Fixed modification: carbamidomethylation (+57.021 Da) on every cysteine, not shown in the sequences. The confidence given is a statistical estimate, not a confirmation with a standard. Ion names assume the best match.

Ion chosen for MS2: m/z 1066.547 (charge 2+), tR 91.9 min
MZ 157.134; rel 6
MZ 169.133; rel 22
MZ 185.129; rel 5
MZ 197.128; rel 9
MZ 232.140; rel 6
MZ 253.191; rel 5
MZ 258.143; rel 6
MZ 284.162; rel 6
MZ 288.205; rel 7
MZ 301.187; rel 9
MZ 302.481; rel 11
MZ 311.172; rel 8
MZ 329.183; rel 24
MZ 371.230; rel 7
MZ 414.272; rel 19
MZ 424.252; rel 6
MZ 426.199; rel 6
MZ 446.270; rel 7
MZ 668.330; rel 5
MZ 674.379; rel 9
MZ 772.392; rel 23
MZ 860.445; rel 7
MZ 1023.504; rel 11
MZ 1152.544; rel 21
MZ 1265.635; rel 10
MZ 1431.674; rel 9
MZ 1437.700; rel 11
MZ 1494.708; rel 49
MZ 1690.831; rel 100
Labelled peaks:
mz,ion
157.134,a2
169.133,internal-PV-CO
185.129,b2
197.128,internal-PV
232.140,y2
258.143,internal-SGL
301.187,a4
311.172,b4-H2O
329.183,b4
371.230,internal-VTLG
424.252,b5-H2O
426.199,internal-PVGGD
446.270,y4
674.379,y6
772.392,y7-NH3
860.445,y8
1023.504,y9
1152.544,y10
1265.635,y11
1437.700,y13
1494.708,y14
1690.831,y16
Top candidate: LASGLPVGGDLEYADEVTLGR
Reliability: 0.99
Alternatives: none
Modifications: none; Share of listed intensity explained: 85%; Backbone bonds with an ion: 12 of 20

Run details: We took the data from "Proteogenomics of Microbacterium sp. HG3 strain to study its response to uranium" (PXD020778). Derived from Microbacterium sp. The sample: strain: HG3. Proteins were subjected to digestion with trypsin. The mass spectrometer was Q Exactive HF.